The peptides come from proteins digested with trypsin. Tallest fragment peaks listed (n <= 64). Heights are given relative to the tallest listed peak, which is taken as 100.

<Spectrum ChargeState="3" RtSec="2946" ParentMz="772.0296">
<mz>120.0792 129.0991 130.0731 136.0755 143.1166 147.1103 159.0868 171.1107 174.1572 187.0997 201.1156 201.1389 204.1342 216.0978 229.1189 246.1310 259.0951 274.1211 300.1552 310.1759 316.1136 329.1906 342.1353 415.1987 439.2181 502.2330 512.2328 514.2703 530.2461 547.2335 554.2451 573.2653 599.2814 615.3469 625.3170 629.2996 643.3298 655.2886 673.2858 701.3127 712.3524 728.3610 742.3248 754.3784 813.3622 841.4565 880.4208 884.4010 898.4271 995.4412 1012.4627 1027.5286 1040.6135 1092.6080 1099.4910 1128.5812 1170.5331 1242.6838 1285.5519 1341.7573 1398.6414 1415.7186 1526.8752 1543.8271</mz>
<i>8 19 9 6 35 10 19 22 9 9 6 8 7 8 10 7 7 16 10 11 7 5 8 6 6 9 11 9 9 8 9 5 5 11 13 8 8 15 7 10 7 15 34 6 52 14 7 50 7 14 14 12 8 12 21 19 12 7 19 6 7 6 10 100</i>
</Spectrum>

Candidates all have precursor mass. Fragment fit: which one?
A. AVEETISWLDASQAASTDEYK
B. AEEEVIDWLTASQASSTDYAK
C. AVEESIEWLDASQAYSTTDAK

Selected: A, AVEETISWLDASQAASTDEYK. Looking at matched b and y ions, we get 17 for A, 1 for B and 3 for C.

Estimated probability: 99%
Annotation: 136.0755 -> imm Y, 143.1166 -> a2, 147.1103 -> y1, 171.1107 -> b2, 216.0978 -> int SQ, 229.1189 -> int VE, 274.1211 -> int SW, 300.1552 -> b3, 310.1759 -> y2, 415.1987 -> int WLD, 439.2181 -> y3, 502.2330 -> int SWLD, 512.2328 -> b5-H2O, 530.2461 -> b5, 554.2451 -> y4, 625.3170 -> b6-H2O, 643.3298 -> b6, 655.2886 -> y5, 712.3524 -> b7-H2O, 742.3248 -> y6, 813.3622 -> y7, 884.4010 -> y8, 898.4271 -> b8-H2O, 1012.4627 -> y9, 1099.4910 -> y10, 1170.5331 -> y11, 1285.5519 -> y12, 1398.6414 -> y13
Likely co-fragmented peptide: EDAVTWLVDGQPGR (2+, m/z 771.88): 316.1136 -> b3, 329.1906 -> y3, 514.2703 -> y5, 629.2996 -> y6, 841.4565 -> y8, 1027.5286 -> y9, 1128.5812 -> y10